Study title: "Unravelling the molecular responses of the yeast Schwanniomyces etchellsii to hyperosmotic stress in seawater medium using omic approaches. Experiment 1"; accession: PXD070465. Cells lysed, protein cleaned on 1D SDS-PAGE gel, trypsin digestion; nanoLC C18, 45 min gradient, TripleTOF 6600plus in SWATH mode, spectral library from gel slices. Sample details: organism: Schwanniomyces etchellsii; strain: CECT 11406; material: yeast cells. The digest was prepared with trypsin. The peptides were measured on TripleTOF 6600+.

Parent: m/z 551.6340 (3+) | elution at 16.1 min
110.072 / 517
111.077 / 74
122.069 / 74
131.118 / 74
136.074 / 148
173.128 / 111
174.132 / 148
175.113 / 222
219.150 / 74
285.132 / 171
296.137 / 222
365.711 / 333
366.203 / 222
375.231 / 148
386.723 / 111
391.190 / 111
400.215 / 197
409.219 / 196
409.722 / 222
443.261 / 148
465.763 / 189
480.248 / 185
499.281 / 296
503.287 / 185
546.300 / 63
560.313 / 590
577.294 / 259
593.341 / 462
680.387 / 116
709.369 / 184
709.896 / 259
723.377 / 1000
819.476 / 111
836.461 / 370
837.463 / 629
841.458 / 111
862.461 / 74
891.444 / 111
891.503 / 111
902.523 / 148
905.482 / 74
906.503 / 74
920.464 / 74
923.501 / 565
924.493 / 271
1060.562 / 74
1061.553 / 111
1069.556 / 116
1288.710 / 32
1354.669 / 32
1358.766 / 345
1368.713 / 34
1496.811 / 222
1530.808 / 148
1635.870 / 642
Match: TGHALLHSLYGQSLR
Estimated probability: 0.99
PTMs: none
Chemical formula: C73H117N23O21
Error: +0.4 ppm
Cleavages seen: 9 of 14
Residues the ladder does not order: T1-H3, A4-L5, S13-R15
Fragment matches:
m/z 723.377: y(6)
m/z 560.313: y(5)
m/z 923.501: y(8)
m/z 110.072: immonium H
m/z 593.341: b(6)
m/z 836.461: y(7)
m/z 296.137: b(3)
m/z 409.722: y(7)-18^2
m/z 400.215: b(8)-18^2
m/z 409.219: b(8)^2
m/z 465.763: b(9)^2
m/z 480.248: b(5)
m/z 503.287: y(4)
m/z 136.074: immonium Y
m/z 375.231: y(3)
m/z 905.482: y(8)-18
m/z 1060.562: y(9)